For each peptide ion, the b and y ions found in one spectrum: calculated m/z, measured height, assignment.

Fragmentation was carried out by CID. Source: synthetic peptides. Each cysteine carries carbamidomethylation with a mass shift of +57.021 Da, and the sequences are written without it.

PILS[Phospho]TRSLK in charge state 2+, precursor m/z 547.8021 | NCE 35
211.144 (2) = b2+
491.227 (1) = b4+
499.276 (100) = y8++
771.376 (1) = y6+
884.460 (2) = y7+

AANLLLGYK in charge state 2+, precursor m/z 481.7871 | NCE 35
143.081 (8) = b2+
147.113 (8) = y1+
257.124 (24) = b3+
310.176 (22) = y2+
367.198 (83) = y3+
370.208 (35) = b4+
410.750 (54) = y7++
446.269 (7) = y8++
593.366 (97) = y5+
596.377 (37) = b6+
653.398 (8) = b7+
706.450 (39) = y6+
816.461 (16) = b8+
820.493 (100) = y7+
891.530 (5) = y8+

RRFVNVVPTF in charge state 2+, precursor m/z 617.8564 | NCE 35
267.134 (17) = y2+
313.210 (5) = b2+
337.198 (24) = b5++
364.187 (63) = y3+
386.732 (43) = b6++
436.267 (100) = b7++
460.278 (3) = b3+
463.255 (11) = y4+
484.793 (19) = b8++
535.317 (33) = b9++
559.346 (4) = b4+
673.389 (5) = b5+
772.458 (16) = b6+
871.526 (62) = b7+
1078.604 (2) = y9+

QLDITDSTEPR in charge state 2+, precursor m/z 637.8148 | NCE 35
242.150 (6) = b2+
272.172 (45) = y2+
357.177 (8) = b3+
401.214 (13) = y3+
459.730 (3) = y8++
470.261 (7) = b4+
502.262 (12) = y4+
517.243 (4) = y9++
571.309 (5) = b5+
573.786 (3) = y10++
589.294 (28) = y5+
686.336 (6) = b6+
704.321 (42) = y6+
773.368 (2) = b7+
805.369 (100) = y7+
874.415 (2) = b8+
918.453 (11) = y8+
1003.458 (10) = b9+
1033.480 (33) = y9+
1146.564 (7) = y10+

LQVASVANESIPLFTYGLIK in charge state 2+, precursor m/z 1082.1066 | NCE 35
412.255 (1) = b4+
430.302 (3) = y4+
499.287 (1) = b5+
593.366 (2) = y5+
598.356 (3) = b6+
669.393 (2) = b7+
694.413 (8) = y6+
783.436 (3) = b8+
841.482 (7) = y7+
876.483 (2) = y16++
912.479 (15) = b9+
954.566 (3) = y8+
961.535 (12) = y18++
999.511 (5) = b10+
1025.565 (2) = y19++
1051.619 (100) = y9+
1112.595 (19) = b11+
1164.703 (11) = y10+
1251.735 (18) = y11+
1322.731 (2) = b13+
1380.777 (11) = y12+
1469.800 (4) = b14+
1494.820 (18) = y13+
1565.857 (32) = y14+
1570.848 (2) = b15+
1664.926 (6) = y15+
1733.911 (1) = b16+
1751.958 (7) = y16+
1822.995 (5) = y17+
1904.016 (2) = b18+
1922.063 (1) = y18+

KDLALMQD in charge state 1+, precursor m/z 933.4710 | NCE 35
357.213 (11) = b3+
393.144 (6) = y3+
428.250 (14) = b4+
506.228 (5) = y4+
541.334 (52) = b5+
577.265 (7) = y5+
672.375 (100) = b6+
690.349 (11) = y6+
800.433 (93) = b7+
805.376 (5) = y7+

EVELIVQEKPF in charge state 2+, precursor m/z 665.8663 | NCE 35
229.118 (1) = b2+
263.139 (62) = y2+
358.161 (2) = b3+
391.234 (8) = y3+
471.245 (5) = b4+
520.277 (9) = y4+
534.800 (2) = b9++
551.811 (4) = y9++
583.327 (11) = b10++
584.329 (17) = b5+
601.345 (17) = y10++
648.335 (22) = y5+
683.397 (9) = b6+
747.404 (30) = y6+
811.456 (8) = b7+
860.488 (9) = y7+
940.499 (25) = b8+
973.572 (5) = y8+
1068.594 (100) = b9+
1102.614 (4) = y9+

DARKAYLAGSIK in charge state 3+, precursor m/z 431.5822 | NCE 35
147.113 (11) = y1+
187.071 (3) = b2+
260.197 (3) = y2+
271.656 (9) = b5++
294.689 (5) = y6++
343.172 (5) = b3+
347.229 (2) = y3+
353.188 (22) = b6++
376.221 (5) = y7++
404.250 (42) = y4+
409.730 (49) = b7++
411.740 (6) = y8++
445.248 (8) = b8++
471.267 (15) = b4+
473.759 (3) = b9++
475.287 (100) = y5+
475.787 (23) = y9++
517.275 (14) = b10++
542.305 (14) = b5+
553.838 (5) = y10++
573.817 (17) = b11++
588.372 (38) = y6+
589.356 (12) = y11++
705.368 (8) = b6+
751.435 (8) = y7+
818.452 (3) = b7+
1033.542 (2) = b10+

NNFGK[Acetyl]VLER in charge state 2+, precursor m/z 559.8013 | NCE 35
175.119 (7) = y1+
229.093 (28) = b2+
304.162 (47) = y2+
376.162 (41) = b3+
417.246 (41) = y3+
433.183 (6) = b4+
445.758 (15) = y7++
472.745 (1) = b8++
502.780 (25) = y8++
516.314 (45) = y4+
603.289 (13) = b5+
686.420 (17) = y5+
702.357 (12) = b6+
743.441 (100) = y6+
815.441 (16) = b7+
890.509 (71) = y7+
944.484 (7) = b8+

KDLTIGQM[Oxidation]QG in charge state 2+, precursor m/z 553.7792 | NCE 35
204.098 (4) = y2+
244.129 (7) = b2+
351.133 (22) = y3+
357.213 (20) = b3+
452.234 (9) = b8++
458.261 (23) = b4+
479.192 (10) = y4+
516.263 (50) = b9++
536.213 (100) = y5+
571.345 (88) = b5+
628.366 (8) = b6+
649.297 (29) = y6+
750.345 (22) = y7+
756.425 (25) = b7+
863.429 (3) = y8+
903.460 (18) = b8+
978.456 (4) = y9+

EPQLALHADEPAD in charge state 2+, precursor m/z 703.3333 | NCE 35
302.135 (100) = y3+
431.177 (11) = y4+
539.282 (4) = b5+
546.204 (4) = y5+
552.770 (2) = b10++
590.286 (20) = y11++
601.296 (9) = b11++
617.241 (7) = y6+
636.815 (36) = b12++
638.812 (4) = y12++
652.366 (7) = b6+
754.300 (18) = y7+
789.425 (2) = b7+
867.384 (20) = y8+
938.421 (13) = y9+
975.489 (16) = b9+
1051.505 (7) = y10+
1104.532 (62) = b10+

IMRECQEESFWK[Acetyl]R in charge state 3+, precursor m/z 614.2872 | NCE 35
175.119 (2) = y1+
245.132 (3) = b2+
266.156 (4) = y3++
339.690 (11) = y4++
345.224 (23) = y2+
345.657 (4) = b5++
383.206 (9) = y5++
401.233 (9) = b3+
409.686 (10) = b6++
447.727 (4) = y6++
474.207 (32) = b7++
512.248 (2) = y7++
530.276 (15) = b4+
531.304 (100) = y3+
538.729 (46) = b8++
576.278 (4) = y8++
582.245 (55) = b9++
656.293 (33) = y9++
678.372 (48) = y4+
690.306 (7) = b5+
720.814 (2) = y10++
748.818 (13) = b11++
765.404 (76) = y5+
798.865 (28) = y11++
818.365 (10) = b6+
833.871 (24) = b12++
864.385 (8) = y12++
894.447 (29) = y6+
947.407 (12) = b7+
1023.489 (9) = y7+
1076.450 (10) = b8+
1163.482 (7) = b9+
1310.550 (4) = b10+

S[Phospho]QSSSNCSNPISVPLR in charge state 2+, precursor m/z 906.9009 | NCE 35
383.096 (2) = b3+
385.256 (100) = y3+
484.324 (19) = y4+
571.356 (43) = y5+
684.440 (4) = y6+
715.856 (3) = y13++
759.372 (7) = y14++
781.493 (58) = y7+
823.402 (1) = y15++
831.234 (5) = b7+
895.536 (6) = y8+
982.568 (9) = y9+
1032.309 (9) = b9+
1142.599 (9) = y10+
1242.446 (6) = b11+
1256.642 (7) = y11+
1329.478 (2) = b12+
1343.674 (7) = y12+
1428.546 (24) = b13+
1430.706 (7) = y13+
1517.738 (2) = y14+
1638.683 (2) = b15+